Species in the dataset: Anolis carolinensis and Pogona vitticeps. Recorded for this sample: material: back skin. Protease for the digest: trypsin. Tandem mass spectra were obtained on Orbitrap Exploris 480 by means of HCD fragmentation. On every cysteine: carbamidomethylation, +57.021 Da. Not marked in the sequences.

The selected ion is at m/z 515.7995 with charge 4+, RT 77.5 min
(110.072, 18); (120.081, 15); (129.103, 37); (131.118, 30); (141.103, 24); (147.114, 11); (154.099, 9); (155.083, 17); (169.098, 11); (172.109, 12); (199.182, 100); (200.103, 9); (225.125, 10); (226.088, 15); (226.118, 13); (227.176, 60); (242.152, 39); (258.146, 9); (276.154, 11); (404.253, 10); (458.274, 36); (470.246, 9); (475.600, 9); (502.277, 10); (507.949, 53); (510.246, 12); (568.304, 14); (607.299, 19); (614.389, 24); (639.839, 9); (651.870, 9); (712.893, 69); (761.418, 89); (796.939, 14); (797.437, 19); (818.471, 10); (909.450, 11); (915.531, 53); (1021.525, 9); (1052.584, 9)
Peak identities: y1 +K (147.114); y2 +E (276.154); y3 +K (404.253); y5 +PL (614.389); y7 +GF (818.471); y8 +P (915.531); y8^2 (458.274); y9 +H (1052.584); y12^2 +PQF (712.893); y12^3 (475.600); y13^2 +P (761.418); y13^3 (507.949); y14^2 +A (796.939); b2 +LL (227.176); y1-H2O (129.103); y2-H2O (258.146); a2 (199.182); internal AP-CO (141.103); internal PG (155.083); internal AP (169.098); internal QA-CO (172.109); internal QA (200.103); internal PQ (226.118); internal LQ (242.152); internal PPQF (470.246); internal PQFH (510.246); internal PPQFH (607.299); immonium H (110.072); immonium F (120.081); y14^2 isotope (797.437)
Peptide call: LLLQAPPQFHPGFPLKEK [99%]
Mods: none
Share of listed intensity explained: 87%
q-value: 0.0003
Observed mass: 2059.169 Da
Order not fixed by the main ion series: L3-Q4, P7-F9, G12-F13, P14-L15